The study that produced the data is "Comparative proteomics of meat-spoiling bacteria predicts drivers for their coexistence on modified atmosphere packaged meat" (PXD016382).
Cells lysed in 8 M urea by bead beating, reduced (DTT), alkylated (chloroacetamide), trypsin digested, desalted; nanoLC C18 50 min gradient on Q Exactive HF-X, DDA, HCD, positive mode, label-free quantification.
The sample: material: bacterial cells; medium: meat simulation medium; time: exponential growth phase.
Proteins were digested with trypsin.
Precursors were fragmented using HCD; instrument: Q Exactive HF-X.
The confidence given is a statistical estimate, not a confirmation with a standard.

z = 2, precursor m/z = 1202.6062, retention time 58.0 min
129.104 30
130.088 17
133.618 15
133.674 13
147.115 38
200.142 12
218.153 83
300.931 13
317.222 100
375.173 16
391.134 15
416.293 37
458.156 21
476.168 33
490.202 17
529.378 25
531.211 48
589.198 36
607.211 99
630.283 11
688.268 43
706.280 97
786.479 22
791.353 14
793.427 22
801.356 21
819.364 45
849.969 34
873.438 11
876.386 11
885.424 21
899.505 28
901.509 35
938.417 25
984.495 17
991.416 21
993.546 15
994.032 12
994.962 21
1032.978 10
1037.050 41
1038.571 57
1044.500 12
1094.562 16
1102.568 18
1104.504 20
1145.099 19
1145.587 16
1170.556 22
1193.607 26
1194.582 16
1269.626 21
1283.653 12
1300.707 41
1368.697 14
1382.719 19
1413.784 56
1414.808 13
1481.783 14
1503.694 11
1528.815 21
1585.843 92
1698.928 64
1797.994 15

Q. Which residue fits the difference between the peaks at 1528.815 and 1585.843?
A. Difference 57.028, in line with glycine (G) (residue mass 57.021).

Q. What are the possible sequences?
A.
* DTDSGMVLGDLVYHDQELVVAK: 99%

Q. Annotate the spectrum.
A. 147.115 -> y1 | 218.153 -> y2 | 317.222 -> y3 | 416.293 -> y4 | 529.378 -> y5 | 786.479 -> y7 | 901.509 -> y8 | 1038.571 -> y9 | 1300.707 -> y11 | 1413.784 -> y12 | 1528.815 -> y13 | 1585.843 -> y14 | 793.427 -> y14²⁺ | 1698.928 -> y15 | 849.969 -> y15²⁺ | 1797.994 -> y16 | 899.505 -> y16²⁺ | 1037.050 -> y19²⁺ | 1094.562 -> y20²⁺ | 1145.099 -> y21²⁺ | 476.168 -> b5 | 607.211 -> b6 | 706.280 -> b7 | 819.364 -> b8 | 876.386 -> b9 | 991.416 -> b10 | 1104.504 -> b11 | 1503.694 -> b14 | 938.417 -> b17²⁺ | 994.962 -> b18²⁺ | 1044.500 -> b19²⁺ | 129.104 -> y1-H2O | 130.088 -> y1-NH3 | 200.142 -> y2-H2O | 458.156 -> b5-H2O | 589.198 -> b6-H2O | 688.268 -> b7-H2O | 801.356 -> b8-H2O | 1193.607 -> precursor-H2O²⁺ | 375.173 -> internal SGMV | 391.134 -> internal DSGM

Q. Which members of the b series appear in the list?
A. b5, b6, b7, b8, b9, b10, b11, b14, b17, b18 and b19.

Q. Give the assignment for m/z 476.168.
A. m/z 476.168 = b5; the first 5 residues (DTDSG), charge 1+.

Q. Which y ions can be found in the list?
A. y1, y2, y3, y4, y5, y7, y8, y9, y11, y12, y13, y14, y15, y16, y19, y20 and y21.

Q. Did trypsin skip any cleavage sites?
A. None present.